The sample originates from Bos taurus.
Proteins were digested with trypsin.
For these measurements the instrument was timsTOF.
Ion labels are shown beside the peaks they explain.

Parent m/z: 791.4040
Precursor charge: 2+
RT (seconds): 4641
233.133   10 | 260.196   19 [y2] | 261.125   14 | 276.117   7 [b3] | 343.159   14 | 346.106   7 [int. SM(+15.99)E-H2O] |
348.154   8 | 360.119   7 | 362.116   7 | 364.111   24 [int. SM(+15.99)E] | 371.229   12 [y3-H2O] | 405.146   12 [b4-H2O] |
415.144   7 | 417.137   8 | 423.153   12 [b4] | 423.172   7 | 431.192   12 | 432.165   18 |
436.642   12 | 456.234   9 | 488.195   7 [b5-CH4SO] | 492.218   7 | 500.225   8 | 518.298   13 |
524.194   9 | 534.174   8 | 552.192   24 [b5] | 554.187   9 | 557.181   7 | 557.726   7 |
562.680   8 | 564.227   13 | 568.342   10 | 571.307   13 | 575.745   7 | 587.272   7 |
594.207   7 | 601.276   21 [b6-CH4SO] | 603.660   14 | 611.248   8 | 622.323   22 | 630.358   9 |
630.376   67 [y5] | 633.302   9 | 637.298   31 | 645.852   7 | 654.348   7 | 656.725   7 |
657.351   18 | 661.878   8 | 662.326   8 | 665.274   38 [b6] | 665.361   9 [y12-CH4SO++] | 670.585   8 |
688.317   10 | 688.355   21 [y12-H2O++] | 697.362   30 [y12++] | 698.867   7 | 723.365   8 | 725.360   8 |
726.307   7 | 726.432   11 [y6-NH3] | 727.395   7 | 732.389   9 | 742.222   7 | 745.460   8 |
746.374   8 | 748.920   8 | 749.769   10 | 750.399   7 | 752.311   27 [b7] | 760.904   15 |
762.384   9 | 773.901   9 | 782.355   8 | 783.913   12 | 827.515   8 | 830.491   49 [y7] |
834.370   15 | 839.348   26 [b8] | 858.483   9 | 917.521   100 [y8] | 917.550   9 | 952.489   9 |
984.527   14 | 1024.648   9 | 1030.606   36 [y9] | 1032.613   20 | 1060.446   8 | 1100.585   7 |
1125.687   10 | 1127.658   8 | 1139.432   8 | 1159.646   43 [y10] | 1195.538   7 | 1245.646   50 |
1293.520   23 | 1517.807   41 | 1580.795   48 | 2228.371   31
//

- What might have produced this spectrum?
  TSSM(+15.99)EISSILQELK
Probability: 99%

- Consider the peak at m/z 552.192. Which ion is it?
  Peak at m/z 552.192, assigned b5: the first 5 residues (TSSME), charge 1+.

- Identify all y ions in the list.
  y2, y5, y7, y8, y9, y10 and y12.

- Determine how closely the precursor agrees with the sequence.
  The expected m/z is 791.4056, making the error -2.1 ppm.